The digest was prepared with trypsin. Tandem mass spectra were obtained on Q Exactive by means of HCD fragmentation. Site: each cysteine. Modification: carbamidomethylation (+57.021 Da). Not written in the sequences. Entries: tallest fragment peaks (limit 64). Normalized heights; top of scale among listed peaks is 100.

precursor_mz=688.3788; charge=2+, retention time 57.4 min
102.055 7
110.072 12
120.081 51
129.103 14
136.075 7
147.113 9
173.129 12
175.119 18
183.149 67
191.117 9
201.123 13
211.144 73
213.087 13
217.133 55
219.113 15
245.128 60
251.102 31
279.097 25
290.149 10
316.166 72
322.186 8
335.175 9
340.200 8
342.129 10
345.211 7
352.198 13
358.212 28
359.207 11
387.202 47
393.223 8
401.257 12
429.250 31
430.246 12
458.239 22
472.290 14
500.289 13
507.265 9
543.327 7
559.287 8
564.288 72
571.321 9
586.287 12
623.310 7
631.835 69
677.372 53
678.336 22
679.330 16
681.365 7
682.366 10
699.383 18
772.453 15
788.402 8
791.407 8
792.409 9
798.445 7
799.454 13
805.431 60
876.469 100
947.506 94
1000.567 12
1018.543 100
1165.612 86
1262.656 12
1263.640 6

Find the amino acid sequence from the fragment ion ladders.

The 2+ precursor ion, m/z 688.3788, has neutral mass 1374.743 Da.

y series, reading in from the C-terminus, initial value water plus a proton (19.018):
y1 175.119: +156.101 = R
y2 322.186: +147.067 = F
y3 393.223: +71.037 = A
y4 507.265: +114.042 = N
y5 564.288: +57.023 = G
y6 677.372: +113.084 = L/I
y7 805.431: +128.059 = Q
y8 876.469: +71.038 = A
y9 947.506: +71.037 = A
y10 1018.543: +71.037 = A
y11 1165.612: +147.069 = F
y12 1262.656: +97.044 = P
From the final y ion to the full peptide (MH+): 113.09 = L/I

b ions read from the N-terminal end; the starting point is a proton (1.007):
b2 211.144: +210.137 = maybe L/I + P; order not shown
b3 358.212: +147.068 = F
b4 429.250: +71.038 = A
b5 500.289: +71.039 = A
b6 571.321: +71.032 = A
b7 699.383: +128.062 = Q

The peptide that matches is LPFAAAQIGNAFR, with a calculated mass of 1374.741 Da. The steps do not tell L from I, so the letters chosen there are not shown by the ladders.

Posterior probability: 0.99
Assignments:
* 175.119 = y1
* 322.186 = y2
* 393.223 = y3
* 507.265 = y4
* 564.288 = y5
* 677.372 = y6
* 805.431 = y7
* 876.469 = y8
* 947.506 = y9
* 1018.543 = y10
* 1165.612 = y11
* 1262.656 = y12
* 631.835 = y12 2+
* 211.144 = b2
* 358.212 = b3
* 429.250 = b4
* 500.289 = b5
* 571.321 = b6
* 699.383 = b7
* 788.402 = y7-NH3
* 340.200 = b3-H2O
* 681.365 = b7-H2O
* 183.149 = a2
* 401.257 = a4
* 472.290 = a5
* 543.327 = a6
* 191.117 = internal FA-CO
* 217.133 = internal PF-CO
* 219.113 = internal FA
* 245.128 = internal PF
* 290.149 = internal FAA
* 316.166 = internal PFA
* 387.202 = internal PFAA
* 458.239 = internal PFAAA
* 120.081 = immonium F